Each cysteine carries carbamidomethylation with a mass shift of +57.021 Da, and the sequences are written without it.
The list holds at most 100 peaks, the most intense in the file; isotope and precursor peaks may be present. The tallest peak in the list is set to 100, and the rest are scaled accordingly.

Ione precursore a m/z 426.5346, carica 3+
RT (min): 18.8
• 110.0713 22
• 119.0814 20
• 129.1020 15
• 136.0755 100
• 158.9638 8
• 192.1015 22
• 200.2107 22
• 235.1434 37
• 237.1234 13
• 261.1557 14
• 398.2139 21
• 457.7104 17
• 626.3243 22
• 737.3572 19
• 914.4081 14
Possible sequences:
* VYTCQVEHNK (fairly confident)
PTMs: only the fixed ones | Molecular formula: C54H84N16O18S | Monoisotopic mass: 1276.5870 Da | Error: -3.9 ppm | Share of listed intensity explained: 77% | Cleavages seen: 4 of 9 | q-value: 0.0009
Identified fragments:
- 136.08: Y immonium
- 235.14: a2
- 110.07: H immonium
- 626.32: y5
- 398.21: y3
- 737.36: y6-17
- 457.71: y7(2+)
- 129.10: y1-18
- 914.41: y7
- 261.16: y2

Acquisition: Sampled organism(s): Bos taurus. Sample conditions: strain: TBL20 (BL20 infected with Theileria annulata Hissar); material: extracellular vesicles from culture supernatant; treatment: Theileria annulata infection; time: 12 hours conditioning; medium: RPMI with 20% EV-depleted fetal calf serum; extract: ultracentrifugation EV pellet, tryptic digest. The peptides result from digestion with trypsin. Instrument for these spectra: Q Exactive.